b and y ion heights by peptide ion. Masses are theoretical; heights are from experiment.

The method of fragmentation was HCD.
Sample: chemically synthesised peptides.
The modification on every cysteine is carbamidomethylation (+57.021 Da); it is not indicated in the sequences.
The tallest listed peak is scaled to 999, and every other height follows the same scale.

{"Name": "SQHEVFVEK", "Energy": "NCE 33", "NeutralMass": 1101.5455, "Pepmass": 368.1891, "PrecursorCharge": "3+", "peak_list": [[147.113,999,"y1"],[216.098,64,"b2"],[261.650,28,"y4^2+"],[276.155,691,"y2"],[353.157,572,"b3"],[375.224,494,"y3"],[444.235,69,"y7^2+"],[482.199,692,"b4"],[522.292,391,"y4"],[581.268,202,"b5"],[621.361,63,"y5"],[728.336,43,"b6"],[750.403,66,"y6"]]}

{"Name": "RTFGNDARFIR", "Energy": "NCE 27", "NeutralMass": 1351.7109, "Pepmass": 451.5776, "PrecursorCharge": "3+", "peak_list": [[175.119,38,"y1"],[258.156,3,"b2"],[288.203,6,"y2"],[296.190,7,"y4^2+"],[331.708,999,"y5^2+"],[346.162,3,"b6^2+"],[389.222,3,"y6^2+"],[405.224,8,"b3"],[435.271,32,"y3"],[446.243,72,"y7^2+"],[459.731,10,"b8^2+"],[462.246,10,"b4"],[474.754,6,"y8^2+"],[533.265,16,"b9^2+"],[548.288,20,"y9^2+"],[576.289,18,"b5"],[589.807,34,"b10^2+"],[598.812,56,"y10^2+"],[691.316,430,"b6"]]}

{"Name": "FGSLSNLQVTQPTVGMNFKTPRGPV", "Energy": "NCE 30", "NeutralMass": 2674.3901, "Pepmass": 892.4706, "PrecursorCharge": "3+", "peak_list": [[205.097,166,"b2"],[292.129,348,"b3"],[525.314,366,"y5"],[602.319,177,"y11^2+"],[626.362,258,"y6"],[719.372,144,"b7"],[750.903,999,"y14^2+"],[865.456,592,"y16^2+"],[914.991,585,"y17^2+"],[979.020,572,"y18^2+"],[1035.562,237,"y19^2+"],[1092.583,202,"y20^2+"],[1136.099,355,"y21^2+"],[1203.630,357,"y11"],[1500.799,300,"y14"]]}

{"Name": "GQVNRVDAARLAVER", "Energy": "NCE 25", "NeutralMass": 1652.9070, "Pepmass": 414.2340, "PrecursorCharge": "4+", "peak_list": [[175.119,13,"y1"],[186.087,93,"b2"],[278.154,2,"b5^2+"],[285.156,8,"b3"],[304.162,2,"y2"],[403.230,4,"y3"],[407.748,9,"y7^2+"],[419.246,20,"y11^3+"],[443.267,79,"y8^2+"],[457.260,261,"y12^3+"],[474.267,4,"y4"],[490.283,999,"y13^3+"],[493.939,7,"b14^3+"],[500.780,72,"y9^2+"],[532.969,5,"y14^3+"],[550.315,15,"y10^2+"],[555.300,3,"b5"],[587.351,9,"y5"]]}

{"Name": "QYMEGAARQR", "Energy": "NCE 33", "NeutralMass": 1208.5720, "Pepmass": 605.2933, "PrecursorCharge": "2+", "peak_list": [[175.119,921,"y1"],[292.129,525,"b2"],[303.178,360,"y2"],[329.691,999,"y6^2+"],[423.170,125,"b3"],[459.732,257,"y8^2+"],[518.237,154,"b9^2+"],[530.316,104,"y4"],[541.264,280,"y9^2+"],[658.374,462,"y6"],[787.417,247,"y7"],[907.409,141,"b8"],[918.457,380,"y8"],[1035.468,308,"b9"]]}

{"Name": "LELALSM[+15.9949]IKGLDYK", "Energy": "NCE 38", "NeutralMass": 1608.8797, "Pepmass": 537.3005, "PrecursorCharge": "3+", "peak_list": [[147.113,357,"y1"],[243.134,838,"b2"],[310.176,999,"y2"],[356.218,73,"b3"],[425.203,89,"y3"],[427.255,16,"b4"],[492.265,31,"y8^2+"],[535.781,148,"y9^2+"],[538.287,18,"y4"],[592.323,72,"y10^2+"],[595.309,302,"y5"],[627.842,90,"y11^2+"],[684.384,39,"y12^2+"],[723.404,236,"y6"],[836.488,146,"y7"],[983.523,42,"y8"],[1070.555,161,"y9"],[1183.639,36,"y10"]]}

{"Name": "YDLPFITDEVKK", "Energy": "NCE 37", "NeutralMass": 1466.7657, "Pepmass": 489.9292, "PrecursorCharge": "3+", "peak_list": [[147.113,328,"y1"],[187.642,6,"y3^2+"],[275.208,827,"y2"],[279.098,939,"b2"],[309.676,28,"y5^2+"],[360.200,56,"y6^2+"],[374.276,330,"y3"],[392.182,215,"b3"],[416.742,22,"y7^2+"],[489.234,211,"b4"],[490.277,335,"y8^2+"],[503.319,305,"y4"],[538.803,400,"y9^2+"],[595.345,16,"y10^2+"],[618.346,393,"y5"],[636.303,125,"b5"],[719.393,999,"y6"],[832.477,592,"y7"],[979.546,396,"y8"],[1076.599,124,"y9"]]}

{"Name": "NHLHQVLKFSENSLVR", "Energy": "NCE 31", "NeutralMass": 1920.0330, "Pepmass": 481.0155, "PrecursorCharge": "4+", "peak_list": [[175.119,360,"y1"],[237.655,23,"y4^2+"],[251.630,156,"b4^2+"],[252.109,428,"b2"],[274.187,807,"y2"],[294.677,17,"y5^2+"],[315.659,336,"b5^2+"],[365.193,530,"b3"],[387.271,623,"y3"],[402.224,21,"b10^3+"],[421.735,105,"b7^2+"],[445.239,75,"b11^3+"],[474.303,999,"y4"],[485.783,23,"b8^2+"],[502.252,351,"b4"],[519.623,86,"y13^3+"],[540.296,197,"y9^2+"],[557.318,61,"y14^3+"],[559.317,29,"b9^2+"],[588.346,610,"y5"],[596.838,90,"y10^2+"],[603.004,30,"y15^3+"],[630.311,151,"b5"],[646.372,105,"y11^2+"],[667.354,75,"b11^2+"],[710.401,110,"y12^2+"],[717.389,153,"y6"],[729.379,137,"b6"],[767.892,22,"b13^2+"],[804.421,270,"y7"],[842.463,222,"b7"],[951.489,404,"y8"],[1079.584,73,"y9"]]}

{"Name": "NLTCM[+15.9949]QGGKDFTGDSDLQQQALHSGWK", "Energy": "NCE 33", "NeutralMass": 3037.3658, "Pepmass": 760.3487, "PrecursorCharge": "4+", "peak_list": [[147.113,503,"y1"],[228.134,865,"b2"],[329.182,200,"b3"],[333.192,199,"y2"],[390.214,309,"y3"],[477.246,999,"y4"],[527.775,104,"y9^2+"],[591.804,99,"y10^2+"],[614.305,794,"y5"],[727.389,558,"y6"],[749.376,234,"y13^2+"],[798.426,981,"y7"],[835.400,324,"y15^2+"],[885.924,270,"y16^2+"],[926.484,731,"y8"],[937.754,283,"y25^3+"],[1054.543,812,"y9"],[1182.601,320,"y10"],[1295.686,193,"y11"]]}